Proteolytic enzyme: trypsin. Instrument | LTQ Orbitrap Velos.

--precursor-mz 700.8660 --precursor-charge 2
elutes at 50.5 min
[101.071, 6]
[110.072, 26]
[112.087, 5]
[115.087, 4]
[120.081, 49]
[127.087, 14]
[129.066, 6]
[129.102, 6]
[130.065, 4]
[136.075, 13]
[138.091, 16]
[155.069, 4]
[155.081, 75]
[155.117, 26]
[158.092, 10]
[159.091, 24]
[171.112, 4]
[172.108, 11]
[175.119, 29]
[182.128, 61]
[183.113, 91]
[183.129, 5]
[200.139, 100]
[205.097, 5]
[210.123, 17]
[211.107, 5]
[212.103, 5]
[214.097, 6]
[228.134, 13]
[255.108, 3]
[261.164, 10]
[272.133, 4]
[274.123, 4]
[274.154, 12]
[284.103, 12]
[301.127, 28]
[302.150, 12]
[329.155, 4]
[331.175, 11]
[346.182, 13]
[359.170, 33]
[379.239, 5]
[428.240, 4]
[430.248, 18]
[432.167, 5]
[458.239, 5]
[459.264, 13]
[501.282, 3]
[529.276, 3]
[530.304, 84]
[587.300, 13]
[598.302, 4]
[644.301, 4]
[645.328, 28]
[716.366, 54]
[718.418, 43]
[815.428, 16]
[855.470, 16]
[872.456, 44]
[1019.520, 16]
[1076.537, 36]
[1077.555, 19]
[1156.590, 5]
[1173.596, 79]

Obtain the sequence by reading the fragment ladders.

The precursor ion (m/z 700.8660, charge 2+) has a neutral mass of 1399.717 Da.

Series: y; read from: C-terminus; start: water plus a proton (19.018):
y1 175.119: +156.101 = R
y3 346.182: +171.063 = a gap that could be G + N
y4 459.264: +113.082 = L/I
y5 530.304: +71.040 = A
y6 645.328: +115.024 = D
y7 716.366: +71.038 = A
y8 815.428: +99.062 = V
y9 872.456: +57.028 = G
y10 1019.520: +147.064 = F
y11 1076.537: +57.017 = G
y12 1173.596: +97.059 = P
Interval from the last y ion to the full peptide (MH+): 227.13 = a gap that could be A + R, or L/I + N, or Q + V

The b series is read from the N-terminus and starts from a proton (1.007):
b2 228.134: +227.127 = a gap that could be A + R, or L/I + N, or Q + V
b? 529.276: +301.142 = residues not identified by this step

Reading, N- to C-terminus: {227.127}PGFGVADAL{171.063}R (unresolved stretches are given as masses). Mass does not tell L from I, so L stands for either.

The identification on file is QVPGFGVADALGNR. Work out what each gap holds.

- QV: calculated 227.127, observed 227.127
- GN: calculated 171.064, observed 171.063
Whole peptide: calculated 1399.721 Da, measured 1399.717.

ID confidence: firm, 99%
Assignments:
a(1)+	101.071
imm(R-NH3)	112.087
imm(F)	120.081
int(PG-CO)	127.087
int(PG)	155.081
y(1)-NH3+	158.092
int(VA)	171.112
y(1)+	175.119
a(2)+	200.139
int(GF)	205.097
b(2)-H2O+	210.123
b(2)-NH3+	211.107
b(2)+	228.134
y(2)-NH3+	272.133
int(PGF)	302.150
y(3)-NH3+	329.155
y(3)+	346.182
int(PGFG)	359.170
int(PGFGV)	458.239
y(4)+	459.264
a(5)+	501.282
b(5)+	529.276
y(5)+	530.304
y(12)++	587.300
y(6)+	645.328
y(7)+	716.366
y(8)+	815.428
y(9)+	872.456
y(10)+	1019.520
y(11)+	1076.537
y(12)+	1173.596